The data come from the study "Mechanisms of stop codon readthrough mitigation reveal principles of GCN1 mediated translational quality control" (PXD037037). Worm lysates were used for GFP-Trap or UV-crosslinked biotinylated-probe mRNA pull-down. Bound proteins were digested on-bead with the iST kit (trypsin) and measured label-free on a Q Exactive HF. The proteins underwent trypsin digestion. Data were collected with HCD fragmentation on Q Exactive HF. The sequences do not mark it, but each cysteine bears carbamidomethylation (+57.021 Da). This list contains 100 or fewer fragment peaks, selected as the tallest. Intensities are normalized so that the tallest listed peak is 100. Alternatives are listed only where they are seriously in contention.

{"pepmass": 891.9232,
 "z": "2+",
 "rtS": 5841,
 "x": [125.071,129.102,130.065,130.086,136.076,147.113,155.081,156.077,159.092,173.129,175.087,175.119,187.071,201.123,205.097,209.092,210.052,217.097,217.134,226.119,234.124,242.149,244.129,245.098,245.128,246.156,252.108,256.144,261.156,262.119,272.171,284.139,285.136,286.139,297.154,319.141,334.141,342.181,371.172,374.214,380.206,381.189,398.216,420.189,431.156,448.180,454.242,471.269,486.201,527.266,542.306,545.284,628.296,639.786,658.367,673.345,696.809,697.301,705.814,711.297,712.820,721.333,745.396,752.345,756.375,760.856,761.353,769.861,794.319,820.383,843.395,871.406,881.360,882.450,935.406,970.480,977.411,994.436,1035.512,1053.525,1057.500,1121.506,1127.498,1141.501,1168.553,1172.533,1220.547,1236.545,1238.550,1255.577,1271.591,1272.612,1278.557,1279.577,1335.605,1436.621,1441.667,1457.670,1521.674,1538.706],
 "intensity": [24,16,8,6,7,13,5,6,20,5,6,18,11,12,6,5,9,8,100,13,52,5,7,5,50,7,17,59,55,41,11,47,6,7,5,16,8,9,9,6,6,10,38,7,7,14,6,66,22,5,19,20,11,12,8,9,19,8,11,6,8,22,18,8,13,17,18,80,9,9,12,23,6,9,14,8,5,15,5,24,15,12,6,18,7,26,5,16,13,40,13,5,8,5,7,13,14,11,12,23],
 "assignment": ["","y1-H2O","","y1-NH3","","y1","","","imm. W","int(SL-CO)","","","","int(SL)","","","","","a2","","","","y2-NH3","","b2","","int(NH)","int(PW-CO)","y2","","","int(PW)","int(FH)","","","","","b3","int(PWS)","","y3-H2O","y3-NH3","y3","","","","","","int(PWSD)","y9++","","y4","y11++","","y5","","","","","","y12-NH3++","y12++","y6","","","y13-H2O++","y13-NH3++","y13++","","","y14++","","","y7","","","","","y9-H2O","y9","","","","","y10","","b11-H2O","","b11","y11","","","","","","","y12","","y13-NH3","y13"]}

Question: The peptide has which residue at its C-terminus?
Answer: Lysine (K).

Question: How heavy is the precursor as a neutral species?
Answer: 1781.832 Da, calculated as (m/z − 1.00728) × 2.

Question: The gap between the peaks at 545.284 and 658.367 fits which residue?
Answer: Subtraction gives 113.083, which matches the residue mass of leucine or isoleucine (L/I) (113.084).

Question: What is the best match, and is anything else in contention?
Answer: PFPWSDGNHSLFHNK
Posterior probability: 99%
Other contenders: none in contention

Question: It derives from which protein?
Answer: Cytochrome c oxidase subunit 6A, mitochondrial (cox-6A, Q20779, Caenorhabditis elegans), residues 97 to 111.